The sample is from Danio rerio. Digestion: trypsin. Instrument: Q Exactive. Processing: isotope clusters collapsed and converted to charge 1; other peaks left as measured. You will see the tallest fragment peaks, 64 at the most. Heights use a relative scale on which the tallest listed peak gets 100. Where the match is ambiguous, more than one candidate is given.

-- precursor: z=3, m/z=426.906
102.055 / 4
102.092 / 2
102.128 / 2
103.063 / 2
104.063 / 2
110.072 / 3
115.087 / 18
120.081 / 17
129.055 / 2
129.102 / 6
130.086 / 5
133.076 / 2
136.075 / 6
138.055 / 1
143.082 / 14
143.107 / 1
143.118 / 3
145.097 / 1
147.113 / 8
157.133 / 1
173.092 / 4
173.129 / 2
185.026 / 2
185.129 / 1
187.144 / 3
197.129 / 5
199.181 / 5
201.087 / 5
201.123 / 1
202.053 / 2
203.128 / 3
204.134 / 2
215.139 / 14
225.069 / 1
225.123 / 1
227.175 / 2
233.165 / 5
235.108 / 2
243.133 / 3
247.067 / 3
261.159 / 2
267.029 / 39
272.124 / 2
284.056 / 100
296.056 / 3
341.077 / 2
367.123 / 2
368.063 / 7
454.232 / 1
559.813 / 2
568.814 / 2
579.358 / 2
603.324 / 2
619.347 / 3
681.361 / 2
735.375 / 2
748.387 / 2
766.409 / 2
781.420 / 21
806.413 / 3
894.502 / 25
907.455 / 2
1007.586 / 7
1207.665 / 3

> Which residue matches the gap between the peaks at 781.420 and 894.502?
The step is 113.082; leucine or isoleucine (L/I) has residue mass 113.084 and matches it.

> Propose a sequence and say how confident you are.
AAEILSDRLYK, probability 99%

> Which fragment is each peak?
y7: 894.502
y6: 781.420
a2: 115.087
b2: 143.082
y1: 147.113
y8: 1007.586
imm Y: 136.075
y1-H2O: 129.102
y1-NH3: 130.086
imm E: 102.055
y10: 1207.665
y9-H2O²⁺: 559.813
y4: 579.358
y9²⁺: 568.814
b3: 272.124